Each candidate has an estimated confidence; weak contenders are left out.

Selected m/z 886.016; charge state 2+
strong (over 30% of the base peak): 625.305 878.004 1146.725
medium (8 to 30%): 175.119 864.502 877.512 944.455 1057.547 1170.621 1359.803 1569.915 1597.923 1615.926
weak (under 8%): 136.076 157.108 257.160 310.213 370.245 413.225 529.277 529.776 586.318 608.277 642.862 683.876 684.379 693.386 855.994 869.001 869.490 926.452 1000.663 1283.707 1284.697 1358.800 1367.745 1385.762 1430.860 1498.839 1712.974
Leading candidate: RGQAPDFTALILTLVR
Confidence: 90%
Mods: none
Formula: C80H135N23O22
Matched intensity: 50%
Order not fixed by the main ion series: R1-A4, P5-D6, F7-A9, T13-V15
Peaks accounted for: y1-H2O (157.108) | y1 (175.119) | y2-NH3 (257.160) | y3-NH3 (370.245) | b4 (413.225) | b10(2+) (529.277) | b6-NH3 (608.277) | b6 (625.305) | b13-H2O(2+) (683.876) | b13-NH3(2+) (684.379) | prec-NH3(2+) (877.512) | b9-H2O (926.452) | b9 (944.455) | b10 (1057.547) | y10 (1146.725) | b11 (1170.621) | b12 (1283.707) | y12 (1358.800) | y12 13C (1359.803) | b13-NH3 (1367.745)

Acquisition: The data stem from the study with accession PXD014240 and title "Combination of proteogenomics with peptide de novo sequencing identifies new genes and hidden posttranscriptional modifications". Sample species: Sordaria macrospora. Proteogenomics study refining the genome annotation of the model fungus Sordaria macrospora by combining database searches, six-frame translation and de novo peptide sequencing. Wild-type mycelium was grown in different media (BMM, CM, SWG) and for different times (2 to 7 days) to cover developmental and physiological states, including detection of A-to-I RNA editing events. The sample was digested using trypsin.